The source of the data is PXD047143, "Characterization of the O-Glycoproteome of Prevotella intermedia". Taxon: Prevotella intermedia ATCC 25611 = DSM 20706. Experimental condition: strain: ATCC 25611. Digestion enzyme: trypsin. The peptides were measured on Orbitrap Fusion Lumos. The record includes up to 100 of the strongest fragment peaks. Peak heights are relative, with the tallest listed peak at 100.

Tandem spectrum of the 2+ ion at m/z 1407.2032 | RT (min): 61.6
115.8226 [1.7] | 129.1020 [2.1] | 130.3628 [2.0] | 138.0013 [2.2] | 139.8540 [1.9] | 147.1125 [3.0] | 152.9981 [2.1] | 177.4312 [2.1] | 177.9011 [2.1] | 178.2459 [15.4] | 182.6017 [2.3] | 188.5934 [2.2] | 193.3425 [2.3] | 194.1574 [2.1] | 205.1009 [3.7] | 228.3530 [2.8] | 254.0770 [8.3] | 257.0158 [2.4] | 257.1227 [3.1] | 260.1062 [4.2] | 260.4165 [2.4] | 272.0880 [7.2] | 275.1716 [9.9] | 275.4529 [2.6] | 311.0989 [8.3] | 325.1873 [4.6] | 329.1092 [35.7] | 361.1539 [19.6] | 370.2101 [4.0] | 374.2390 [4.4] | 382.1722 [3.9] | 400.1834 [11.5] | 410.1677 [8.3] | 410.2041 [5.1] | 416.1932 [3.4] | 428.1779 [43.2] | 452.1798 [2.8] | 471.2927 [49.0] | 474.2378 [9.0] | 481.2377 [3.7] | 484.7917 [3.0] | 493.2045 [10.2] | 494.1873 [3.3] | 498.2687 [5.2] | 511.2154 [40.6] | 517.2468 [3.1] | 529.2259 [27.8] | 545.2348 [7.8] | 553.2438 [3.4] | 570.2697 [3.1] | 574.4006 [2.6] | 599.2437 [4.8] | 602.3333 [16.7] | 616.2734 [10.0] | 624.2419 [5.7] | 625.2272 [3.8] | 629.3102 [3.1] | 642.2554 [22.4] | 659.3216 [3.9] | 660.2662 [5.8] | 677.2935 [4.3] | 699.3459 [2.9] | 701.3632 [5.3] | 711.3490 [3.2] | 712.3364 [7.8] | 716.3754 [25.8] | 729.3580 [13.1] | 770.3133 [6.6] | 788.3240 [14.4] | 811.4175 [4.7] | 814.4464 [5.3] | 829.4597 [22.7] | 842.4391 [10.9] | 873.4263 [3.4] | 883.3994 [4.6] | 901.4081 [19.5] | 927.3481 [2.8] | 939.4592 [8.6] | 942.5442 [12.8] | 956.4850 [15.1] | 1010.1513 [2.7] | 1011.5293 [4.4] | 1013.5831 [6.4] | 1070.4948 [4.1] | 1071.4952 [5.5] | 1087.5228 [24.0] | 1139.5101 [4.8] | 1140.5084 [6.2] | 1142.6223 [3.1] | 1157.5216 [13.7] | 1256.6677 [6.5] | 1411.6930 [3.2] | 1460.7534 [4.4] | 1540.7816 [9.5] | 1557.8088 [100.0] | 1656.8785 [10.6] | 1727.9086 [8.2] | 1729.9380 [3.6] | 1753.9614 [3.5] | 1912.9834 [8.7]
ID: [Acetyl]-NDGVTMQIGQAVPGFNEALLNMPVGAK
Probability: 90%
Competing matches: none in contention
Calculated mass: 2812.3888 Da
Precursor mass error: +1.1 ppm
Matched intensity: 72%
Backbone bonds with an ion: 22 of 26
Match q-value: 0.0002
Precursor neutral mass: 2812.392 Da
Residues whose order the peaks leave open: N1-D2, G9-Q10, G14-F15, G25-A26
Fragment annotation: 129.1020: y1-H2O; 147.1125: y1; 254.0770: b2-H2O; 257.1227: int(GQA); 260.1062: int(MQ); 272.0880: b2; 275.1716: y3; 311.0989: b3-H2O; 325.1873: int(AVPG); 329.1092: b3; 361.1539: int(TMQ); 370.2101: int(IGQA); 374.2390: y4; 400.1834: a4; 410.1677: b4-H2O; 416.1932: int(PGFN); 428.1779: b4; 471.2927: y5; 474.2378: int(TMQI); 511.2154: b5-H2O; 529.2259: b5; 545.2348: int(PGFNE); 602.3333: y6; 616.2734: int(PGFNEA); 642.2554: b6-H2O; 660.2662: b6; 699.3459: y7-NH3; 716.3754: y7; 770.3133: b7-H2O; 788.3240: b7; 829.4597: y8; 883.3994: b8-H2O; 901.4081: b8; 942.5442: y9; 1013.5831: y10; 1139.5101: b11-H2O; 1140.5084: b11-NH3; 1142.6223: y11; 1157.5216: b11; 1256.6677: y12; 1460.7534: y14; 1540.7816: y15-NH3; 1557.8088: y15; 1656.8785: y16; 1727.9086: y17; 1912.9834: y19